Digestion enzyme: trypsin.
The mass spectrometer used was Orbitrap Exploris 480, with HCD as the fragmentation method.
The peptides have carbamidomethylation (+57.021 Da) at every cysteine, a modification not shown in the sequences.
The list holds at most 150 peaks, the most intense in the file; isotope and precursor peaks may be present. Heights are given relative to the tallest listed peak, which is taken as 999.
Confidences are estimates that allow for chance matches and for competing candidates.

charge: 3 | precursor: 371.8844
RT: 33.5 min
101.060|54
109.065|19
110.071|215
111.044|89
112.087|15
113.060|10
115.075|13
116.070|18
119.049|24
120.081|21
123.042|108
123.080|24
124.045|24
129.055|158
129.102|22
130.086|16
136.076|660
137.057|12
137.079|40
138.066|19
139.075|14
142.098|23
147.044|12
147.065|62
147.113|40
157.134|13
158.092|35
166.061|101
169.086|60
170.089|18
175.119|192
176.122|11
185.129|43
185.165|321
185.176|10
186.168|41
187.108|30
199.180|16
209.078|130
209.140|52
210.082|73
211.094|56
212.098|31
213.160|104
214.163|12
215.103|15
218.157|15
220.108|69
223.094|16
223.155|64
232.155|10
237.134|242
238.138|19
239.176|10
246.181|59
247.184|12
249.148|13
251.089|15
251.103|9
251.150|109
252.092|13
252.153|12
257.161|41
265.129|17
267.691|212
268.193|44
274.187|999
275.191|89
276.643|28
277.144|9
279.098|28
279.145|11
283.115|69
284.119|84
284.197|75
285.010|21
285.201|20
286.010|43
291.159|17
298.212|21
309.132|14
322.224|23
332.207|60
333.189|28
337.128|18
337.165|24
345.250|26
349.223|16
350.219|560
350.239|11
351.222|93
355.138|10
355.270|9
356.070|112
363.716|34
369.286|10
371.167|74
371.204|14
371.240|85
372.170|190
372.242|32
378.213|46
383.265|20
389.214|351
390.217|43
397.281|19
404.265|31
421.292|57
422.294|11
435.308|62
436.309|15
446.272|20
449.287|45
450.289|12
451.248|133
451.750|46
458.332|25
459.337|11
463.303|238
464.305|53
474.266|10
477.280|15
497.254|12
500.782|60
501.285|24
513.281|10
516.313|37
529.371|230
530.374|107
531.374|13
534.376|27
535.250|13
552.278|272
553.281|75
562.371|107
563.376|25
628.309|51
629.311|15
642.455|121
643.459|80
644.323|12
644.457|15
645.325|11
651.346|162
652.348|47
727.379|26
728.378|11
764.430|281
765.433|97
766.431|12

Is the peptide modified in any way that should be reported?
No reportable modification.

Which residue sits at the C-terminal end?
That is arginine (R).

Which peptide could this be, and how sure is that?
LVHLVYDVR (prob. 99%)

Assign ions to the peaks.
H immonium 110.071 | R-NH3 immonium 112.087 | Y immonium 136.076 | Y immonium iso1 137.079 | y1-NH3 158.092 | y1 175.119 | y1 iso1 176.122 | a2 185.165 | a2 iso1 186.168 | int(DV-CO) 187.108 | int(VH-CO) 209.140 | b2 213.160 | b2 iso1 214.163 | int(DV) 215.103 | int(HL-CO) 223.155 | b4++ 232.155 | int(VH) 237.134 | int(VH) iso1 238.138 | int(YD-CO) 251.103 | int(HL) 251.150 | int(HL) iso1 252.153 | y2-NH3 257.161 | y2 274.187 | y2 iso1 275.191 | y4++ 276.643 | y4++ iso1 277.144 | int(YD) 279.098 | a3 322.224 | b3-H2O 332.207 | b3 350.219 | b3 iso1 351.222 | y3-H2O 371.204 | y3 389.214 | y3 iso1 390.217 | a4 435.308 | a4 iso1 436.309 | int(VHLV) 449.287 | int(VHLV) iso1 450.289 | y7++ 451.248 | y7++ iso1 451.750 | b4 463.303 | b4 iso1 464.305 | y8++ 500.782 | y8++ iso1 501.285 | int(HLVY) 513.281 | a5 534.376 | y4-NH3 535.250 | y4 552.278 | y4 iso1 553.281 | b5 562.371 | b5 iso1 563.376 | y5 651.346 | y5 iso1 652.348 | y6 764.430 | y6 iso1 765.433 | y6 iso2 766.431

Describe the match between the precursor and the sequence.
m/z (calc) = 371.8854; error = -2.6 ppm.

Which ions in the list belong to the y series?
y1, y2, y3, y4, y5, y6, y7 and y8.

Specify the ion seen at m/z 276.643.
Ion: y4++. m/z: 276.643. Corresponds to the last 4 residues (YDVR), charge 2+.

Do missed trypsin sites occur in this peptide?
Zero.